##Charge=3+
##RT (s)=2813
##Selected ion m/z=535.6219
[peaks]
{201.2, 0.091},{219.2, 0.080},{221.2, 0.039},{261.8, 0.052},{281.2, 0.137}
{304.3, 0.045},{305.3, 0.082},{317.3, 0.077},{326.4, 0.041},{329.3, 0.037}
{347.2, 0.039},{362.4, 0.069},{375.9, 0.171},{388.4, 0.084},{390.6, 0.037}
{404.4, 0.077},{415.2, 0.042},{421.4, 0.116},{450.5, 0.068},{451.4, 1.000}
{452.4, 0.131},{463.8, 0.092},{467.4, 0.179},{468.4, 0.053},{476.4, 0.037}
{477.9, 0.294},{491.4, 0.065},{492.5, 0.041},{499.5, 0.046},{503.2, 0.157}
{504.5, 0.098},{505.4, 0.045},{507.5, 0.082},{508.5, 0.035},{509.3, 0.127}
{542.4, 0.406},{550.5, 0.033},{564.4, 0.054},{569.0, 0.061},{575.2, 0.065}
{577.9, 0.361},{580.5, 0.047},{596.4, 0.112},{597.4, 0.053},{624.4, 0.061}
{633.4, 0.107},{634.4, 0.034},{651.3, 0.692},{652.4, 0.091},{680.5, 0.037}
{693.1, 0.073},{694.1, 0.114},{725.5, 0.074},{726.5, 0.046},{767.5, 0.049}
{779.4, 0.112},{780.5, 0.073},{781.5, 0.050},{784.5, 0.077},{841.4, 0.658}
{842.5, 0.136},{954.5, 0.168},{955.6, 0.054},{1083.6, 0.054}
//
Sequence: [iTRAQ8plex]-GFDC[Carbamidomethyl]GLEAK[iTRAQ8plex] (almost certain)
Elemental formula: C56[13C]14H113N17[15N]2O21S
Precursor error: -3.2 ppm
Intensity explained: 61%
Protein match: Alpha-mannosidase (Man2a2, A0A0G2JWG1)
Protein positions: 1105-1113
Order not shown by the fragments: none
Assignments: [(451.4, "y1"), (651.3, "y3"), (841.4, "b5"), (542.4, "b7++"), (577.9, "b8++"), (477.9, "b6++"), (954.5, "b6"), (842.5, "b5 13C"), (452.4, "y1 13C"), (509.3, "b2"), (421.4, "b5++"), (596.4, "a3"), (633.4, "y3-H2O"), (652.4, "y3 13C"), (784.5, "b4"), (362.4, "b1"), (624.4, "b3"), (1083.6, "b7"), (955.6, "b6 13C"), (261.8, "y2++")]

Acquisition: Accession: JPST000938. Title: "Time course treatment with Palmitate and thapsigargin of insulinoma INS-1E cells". Sample: Rattus rattus. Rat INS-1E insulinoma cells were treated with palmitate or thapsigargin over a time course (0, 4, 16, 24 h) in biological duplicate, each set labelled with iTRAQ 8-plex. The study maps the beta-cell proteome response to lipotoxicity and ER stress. Sample details: material: INS-1E insulinoma cells; strain: INS-1E. Proteins were subjected to digestion with trypsin. MS/MS on LTQ Orbitrap Velos, fragmentation by CID. Expect fragment mass errors of up to 0.5 m/z.